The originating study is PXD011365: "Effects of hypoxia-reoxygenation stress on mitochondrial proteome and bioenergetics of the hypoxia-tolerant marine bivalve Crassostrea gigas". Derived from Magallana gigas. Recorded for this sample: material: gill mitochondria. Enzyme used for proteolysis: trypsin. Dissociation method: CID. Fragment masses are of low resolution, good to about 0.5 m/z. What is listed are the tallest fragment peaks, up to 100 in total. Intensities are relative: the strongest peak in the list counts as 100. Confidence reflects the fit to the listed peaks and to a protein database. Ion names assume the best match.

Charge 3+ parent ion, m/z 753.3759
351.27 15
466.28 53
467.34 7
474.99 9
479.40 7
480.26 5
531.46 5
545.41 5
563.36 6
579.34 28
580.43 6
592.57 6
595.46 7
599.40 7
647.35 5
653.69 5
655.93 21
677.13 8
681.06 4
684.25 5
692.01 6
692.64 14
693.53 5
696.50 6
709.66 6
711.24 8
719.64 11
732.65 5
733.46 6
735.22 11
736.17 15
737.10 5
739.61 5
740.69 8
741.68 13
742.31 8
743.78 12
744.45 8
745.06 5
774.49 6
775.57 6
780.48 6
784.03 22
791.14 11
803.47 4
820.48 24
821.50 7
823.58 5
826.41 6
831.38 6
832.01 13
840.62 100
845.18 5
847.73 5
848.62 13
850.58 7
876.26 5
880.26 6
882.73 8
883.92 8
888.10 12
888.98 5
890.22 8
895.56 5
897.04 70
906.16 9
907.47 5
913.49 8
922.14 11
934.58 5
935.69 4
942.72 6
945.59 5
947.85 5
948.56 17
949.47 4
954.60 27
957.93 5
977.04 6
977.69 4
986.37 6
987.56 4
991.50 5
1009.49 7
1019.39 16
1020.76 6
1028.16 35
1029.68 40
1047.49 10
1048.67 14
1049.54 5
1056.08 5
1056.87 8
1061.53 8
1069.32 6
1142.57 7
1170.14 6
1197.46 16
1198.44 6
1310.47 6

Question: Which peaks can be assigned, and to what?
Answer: y3 +FGK = 351.27, y4 +D = 466.28, y5 +L = 579.34, y7 +QL = 820.48, y8 +Q = 948.56, y8++ = 474.99, y10++ +QL = 595.46, y11++ +Y = 677.13, y14++ +NND = 848.62, y15++ +F = 922.14, y18++ +SGA = 1029.68, b6 = 563.36, b11 = 1197.46, b12++ +L = 655.93, b14++ +QQ = 784.03, b15++ +L = 840.62, b16++ +L = 897.04, b17++ +D = 954.60, b18++ +F = 1028.16, y7-NH3 = 803.47, b16-H2O++ = 888.10, b19-H2O++ = 1047.49, y4 isotope = 467.34, y5 isotope = 580.43, y7 isotope = 821.50, y8 isotope = 949.47, b11 isotope = 1198.44

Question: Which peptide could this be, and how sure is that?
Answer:
1) SISGAFNNDYQLQQLLDFGK [confident]

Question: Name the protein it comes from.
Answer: Aminopeptidase N (A0A8W8MFB7), residues 3625 to 3644; number of other genes with the same peptide: 3.